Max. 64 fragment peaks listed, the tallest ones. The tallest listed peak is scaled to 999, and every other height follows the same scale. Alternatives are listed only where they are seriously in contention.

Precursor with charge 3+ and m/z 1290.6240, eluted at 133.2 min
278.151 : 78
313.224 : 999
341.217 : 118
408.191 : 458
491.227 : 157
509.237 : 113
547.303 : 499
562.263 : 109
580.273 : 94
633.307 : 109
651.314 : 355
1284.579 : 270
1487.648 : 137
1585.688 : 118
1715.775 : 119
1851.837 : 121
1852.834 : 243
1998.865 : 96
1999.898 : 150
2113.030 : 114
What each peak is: [(547.303, "y5"), (1284.579, "y12"), (1585.688, "y15 +VSD"), (1851.837, "y17 +HE"), (1998.865, "y18 +F"), (341.217, "b4"), (313.224, "a4"), (408.191, "internal PYF"), (509.237, "internal PYFT"), (580.273, "internal PYFTA"), (651.314, "internal PYFTAA"), (1852.834, "y17+i")]
Suggested sequence: LAGVPYFTAAPDVLDEVLFHEVSDSSATEFDAAMVR
Reliability: 60%
Alternative assignments: other, probability 40%

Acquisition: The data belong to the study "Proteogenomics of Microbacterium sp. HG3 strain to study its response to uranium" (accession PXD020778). The sample derives from Microbacterium sp. Experimental condition: strain: HG3. The digestion used trypsin. Data were collected on Q Exactive HF.